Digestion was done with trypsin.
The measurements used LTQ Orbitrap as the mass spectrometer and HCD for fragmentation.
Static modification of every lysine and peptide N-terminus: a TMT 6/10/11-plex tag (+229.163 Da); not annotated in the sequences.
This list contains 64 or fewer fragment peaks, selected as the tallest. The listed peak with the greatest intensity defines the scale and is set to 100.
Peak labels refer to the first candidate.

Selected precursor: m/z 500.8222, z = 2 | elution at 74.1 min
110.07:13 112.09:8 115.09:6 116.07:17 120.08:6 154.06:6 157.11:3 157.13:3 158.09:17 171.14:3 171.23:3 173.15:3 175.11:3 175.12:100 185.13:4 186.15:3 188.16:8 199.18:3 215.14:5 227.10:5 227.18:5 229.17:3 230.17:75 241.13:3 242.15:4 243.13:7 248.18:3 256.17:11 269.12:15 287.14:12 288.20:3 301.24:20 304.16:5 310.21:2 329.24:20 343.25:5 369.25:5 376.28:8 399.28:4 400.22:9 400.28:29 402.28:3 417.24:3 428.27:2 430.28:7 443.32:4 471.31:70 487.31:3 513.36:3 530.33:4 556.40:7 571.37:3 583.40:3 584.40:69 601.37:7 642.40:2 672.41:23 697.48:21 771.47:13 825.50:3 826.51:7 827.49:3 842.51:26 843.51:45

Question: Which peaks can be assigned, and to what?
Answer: y1 +R 175.12, y2 +E 304.16, y3 +L 417.24, y4 +L 530.33, y5 +A 601.37, y6 +A 672.41, b1 +V 329.24, b2 +A 400.28, b3 +A 471.31, b4 +L 584.40, b5 +L 697.48, y1-H2O 157.11, y1-NH3 158.09, y2-NH3 287.14, y3-NH3 400.22, a1 301.24, a3 443.32, a4 556.40, internal AL-CO 157.13, internal AL 185.13, internal LL-CO 199.18, internal LE-CO 215.14, internal LL 227.18, internal LE 243.13, internal AAL 256.17, internal AALL 369.25, imm(R-NH3) 112.09, cleaved tag 230.17

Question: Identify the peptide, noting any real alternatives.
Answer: VAALLER, probability 99%

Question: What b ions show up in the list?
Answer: b1, b2, b3, b4 and b5.

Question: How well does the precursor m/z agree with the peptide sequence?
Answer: m/z (calc) = 500.8213; error = +1.9 ppm.

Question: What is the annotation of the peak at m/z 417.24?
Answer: What appears at m/z 417.24 is y3, namely the last 3 residues (LER), charge 1+.